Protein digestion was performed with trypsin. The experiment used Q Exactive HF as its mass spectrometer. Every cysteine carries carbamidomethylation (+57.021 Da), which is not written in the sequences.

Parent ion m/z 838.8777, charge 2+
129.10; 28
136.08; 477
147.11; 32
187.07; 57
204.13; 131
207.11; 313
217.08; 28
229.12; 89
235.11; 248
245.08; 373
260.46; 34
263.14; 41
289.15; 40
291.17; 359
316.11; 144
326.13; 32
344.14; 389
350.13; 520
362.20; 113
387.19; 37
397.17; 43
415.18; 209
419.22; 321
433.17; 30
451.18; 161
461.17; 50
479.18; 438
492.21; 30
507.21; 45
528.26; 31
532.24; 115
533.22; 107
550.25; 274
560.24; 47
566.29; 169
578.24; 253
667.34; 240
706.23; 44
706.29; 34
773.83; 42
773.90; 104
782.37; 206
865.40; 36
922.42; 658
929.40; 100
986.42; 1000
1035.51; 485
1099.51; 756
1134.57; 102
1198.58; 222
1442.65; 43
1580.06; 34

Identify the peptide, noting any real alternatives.
YADEVIGM[+15.9949]N[+0.9840]TFGASGK
How sure: near certain

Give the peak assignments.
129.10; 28 y1-H2O
136.08; 477 immonium Y
147.11; 32 y1
187.07; 57 int(AD)
204.13; 131 y2
207.11; 313 a2
217.08; 28 int(N[+0.9840]T)
229.12; 89 int(EV)
235.11; 248 b2
245.08; 373 int(DE)
260.46; 34 none
263.14; 41 none
289.15; 40 none
291.17; 359 y3
316.11; 144 int(ADE)
326.13; 32 int(DEV-H2O)
344.14; 389 int(DEV)
350.13; 520 b3
362.20; 113 y4
387.19; 37 none
397.17; 43 none
415.18; 209 int(ADEV)
419.22; 321 y5
433.17; 30 int(IGM[+15.9949]N[+0.9840])
451.18; 161 a4
461.17; 50 b4-H2O
479.18; 438 b4
492.21; 30 none
507.21; 45 none
528.26; 31 none
532.24; 115 none
533.22; 107 none
550.25; 274 a5
560.24; 47 b5-H2O
566.29; 169 y6
578.24; 253 b5
667.34; 240 y7
706.23; 44 none
706.29; 34 none
773.83; 42 none
773.90; 104 none
782.37; 206 y8
865.40; 36 y9-CH4SO
922.42; 658 y10-CH4SO
929.40; 100 y9
986.42; 1000 y10
1035.51; 485 y11-CH4SO
1099.51; 756 y11
1134.57; 102 y12-CH4SO
1198.58; 222 y12
1442.65; 43 y14
1580.06; 34 none

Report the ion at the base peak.
m/z 986.42 is labelled y10, which refers to the last 10 residues (GMNTFGASGK), charge 1+.

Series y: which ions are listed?
y1, y2, y3, y4, y5, y6, y7, y8, y9, y10, y11, y12 and y14.

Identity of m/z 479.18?
m/z 479.18 is b4: the first 4 residues (YADE), charge 1+.